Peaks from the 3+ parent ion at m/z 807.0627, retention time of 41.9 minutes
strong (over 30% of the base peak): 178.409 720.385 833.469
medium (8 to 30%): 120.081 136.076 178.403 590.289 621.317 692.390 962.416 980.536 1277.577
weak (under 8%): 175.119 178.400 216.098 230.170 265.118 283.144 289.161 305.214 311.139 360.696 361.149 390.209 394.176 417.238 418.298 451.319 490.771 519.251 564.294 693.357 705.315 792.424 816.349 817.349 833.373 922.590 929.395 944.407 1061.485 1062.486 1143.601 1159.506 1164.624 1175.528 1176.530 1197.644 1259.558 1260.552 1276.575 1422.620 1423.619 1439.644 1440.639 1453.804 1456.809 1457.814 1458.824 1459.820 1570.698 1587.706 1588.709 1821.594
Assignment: [TMTpro]-SGDGVIFYTNVEQDAETNR, very high, 99%
Formula: C97[13C]7H160N26[15N]2O38
Error: +1.6 ppm
Share of listed intensity explained: 56%
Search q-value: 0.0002
Source protein: DDB1- and CUL4-associated factor 6 (DCAF6, Q58WW2)
Position in protein: 115-133
Species: Homo sapiens
Residues the ladder does not order: S1-D3
Explained peaks:
* 720.385 = b5
* 833.469 = b6
* 120.081 = Imm-F
* 962.416 = y8
* 136.076 = Imm-Y
* 590.289 = y5
* 621.317 = b4
* 980.536 = b7
* 1277.577 = y11 iso1
* 692.390 = a5
* 833.373 = y7
* 1062.486 = y9 iso1
* 564.294 = b3
* 390.209 = y3
* 1276.575 = y11
* 1061.485 = y9
* 705.315 = y6
* 1175.528 = y10
* 283.144 = FY-CO internal
* 175.119 = y1
* 944.407 = y8-H2O
* 519.251 = y4
* 216.098 = TN internal
* 1439.644 = y12
* 816.349 = y7-NH3
* 305.214 = tag ion
* 289.161 = y2
* 265.118 = YT internal
* 1259.558 = y11-NH3
* 311.139 = FY internal
* 1143.601 = b8
* 1422.620 = y12-NH3

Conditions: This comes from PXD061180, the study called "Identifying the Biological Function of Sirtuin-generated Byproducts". The sample under study is from Homo sapiens. Sample details: strain: HCT116; material: cell lysate; extract: soluble fraction after 48-58 °C heat gradient; multiplexed treatments: water control, O-acetyl-ADP-ribose, ADP-ribose, nicotinamide, NAD, AMP (1 mM each). For digestion, trypsin was used. Acquisition: HCD on Orbitrap Fusion Lumos.